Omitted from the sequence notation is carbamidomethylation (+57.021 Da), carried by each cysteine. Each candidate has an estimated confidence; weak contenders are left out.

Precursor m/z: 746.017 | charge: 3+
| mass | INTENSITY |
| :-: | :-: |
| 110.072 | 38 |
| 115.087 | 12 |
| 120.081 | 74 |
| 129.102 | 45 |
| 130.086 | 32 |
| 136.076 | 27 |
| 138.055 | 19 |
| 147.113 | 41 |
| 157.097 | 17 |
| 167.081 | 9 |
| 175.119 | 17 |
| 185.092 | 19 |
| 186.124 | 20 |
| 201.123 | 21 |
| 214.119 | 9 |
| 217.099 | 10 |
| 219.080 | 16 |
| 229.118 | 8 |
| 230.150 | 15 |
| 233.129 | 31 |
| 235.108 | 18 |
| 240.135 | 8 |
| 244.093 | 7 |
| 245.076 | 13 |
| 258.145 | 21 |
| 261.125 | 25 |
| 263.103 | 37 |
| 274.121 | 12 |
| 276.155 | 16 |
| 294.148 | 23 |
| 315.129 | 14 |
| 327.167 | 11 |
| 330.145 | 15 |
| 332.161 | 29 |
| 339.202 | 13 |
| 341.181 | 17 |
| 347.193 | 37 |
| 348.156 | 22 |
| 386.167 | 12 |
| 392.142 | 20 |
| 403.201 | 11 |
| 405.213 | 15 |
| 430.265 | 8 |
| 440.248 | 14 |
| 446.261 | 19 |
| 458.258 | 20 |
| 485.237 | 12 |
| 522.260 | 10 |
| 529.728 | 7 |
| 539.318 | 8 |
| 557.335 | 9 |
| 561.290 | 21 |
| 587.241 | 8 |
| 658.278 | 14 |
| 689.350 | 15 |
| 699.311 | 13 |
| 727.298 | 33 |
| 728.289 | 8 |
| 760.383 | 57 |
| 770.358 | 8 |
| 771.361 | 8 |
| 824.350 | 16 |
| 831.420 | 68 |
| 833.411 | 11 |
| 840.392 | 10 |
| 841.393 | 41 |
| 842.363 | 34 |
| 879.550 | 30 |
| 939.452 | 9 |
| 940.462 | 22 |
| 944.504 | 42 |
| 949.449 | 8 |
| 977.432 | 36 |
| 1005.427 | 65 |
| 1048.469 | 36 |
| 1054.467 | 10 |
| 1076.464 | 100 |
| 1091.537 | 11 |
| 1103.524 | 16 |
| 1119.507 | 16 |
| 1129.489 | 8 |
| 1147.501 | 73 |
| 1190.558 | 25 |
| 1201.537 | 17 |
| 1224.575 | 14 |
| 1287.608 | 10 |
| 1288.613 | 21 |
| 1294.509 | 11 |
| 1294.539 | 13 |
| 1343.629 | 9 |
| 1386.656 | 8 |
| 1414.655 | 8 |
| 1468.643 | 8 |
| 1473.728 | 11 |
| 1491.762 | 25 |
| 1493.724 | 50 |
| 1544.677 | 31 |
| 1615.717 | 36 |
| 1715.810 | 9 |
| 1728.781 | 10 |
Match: FDEVAHHLHDLDDAVVEM(ox)K, 99%
Intensity explained: 23%
Matched peaks: 110.072: imm(H), 120.081: imm(F), 129.102: y1-H2O+, 130.086: y1-NH3+, 147.113: y1+, 230.150: y2-CH4SO+, 235.108: a2+, 263.103: b2+, 294.148: y2+, 392.142: b3+, 458.258: y4-CH4SO+, 522.260: y4+, 699.311: b6+, 949.449: b8+, 1201.537: b10+, 1473.728: y13-CH4SO+, 1544.677: b13+, 1615.717: b14+

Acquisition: The study's record names Spodoptera frugiperda and Trichoplusia ni. The protease here was trypsin. Fragments with a clear isotope pattern were recalculated as singly charged ions.